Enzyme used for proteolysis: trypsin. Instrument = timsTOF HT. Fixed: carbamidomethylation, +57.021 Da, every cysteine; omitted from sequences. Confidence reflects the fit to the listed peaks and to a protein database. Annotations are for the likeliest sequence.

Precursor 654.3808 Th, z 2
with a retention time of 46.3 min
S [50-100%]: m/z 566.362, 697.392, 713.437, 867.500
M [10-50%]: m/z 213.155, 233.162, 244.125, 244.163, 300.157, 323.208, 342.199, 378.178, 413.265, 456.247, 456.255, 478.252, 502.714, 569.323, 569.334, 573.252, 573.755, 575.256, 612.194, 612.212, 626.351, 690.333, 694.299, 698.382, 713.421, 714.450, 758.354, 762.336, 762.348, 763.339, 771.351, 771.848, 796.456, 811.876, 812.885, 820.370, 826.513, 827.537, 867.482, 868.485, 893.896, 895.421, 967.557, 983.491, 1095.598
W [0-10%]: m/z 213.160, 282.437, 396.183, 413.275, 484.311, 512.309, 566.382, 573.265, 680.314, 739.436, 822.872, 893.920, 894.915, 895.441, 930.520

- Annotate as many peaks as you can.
  b2 (213.160), y2 (244.163), internal EVA (300.157), b3 (342.199), y4 (456.247), a5 (484.311), b5 (512.309), y5 (569.334), y6 (626.351), y7 (697.392), b8 (739.436), y8 (796.456), y9 (867.500), y11 (1095.598)

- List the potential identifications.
  VLEVAVAGLPDPK
Probability correct: 0.99

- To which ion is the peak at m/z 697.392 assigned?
  Assignment for m/z 697.392: y7, i.e. the last 7 residues (AGLPDPK), charge 1+.

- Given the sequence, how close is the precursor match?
  By calculation the m/z is 654.3821, which means an error of -2.0 ppm.

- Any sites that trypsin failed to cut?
  No missed sites.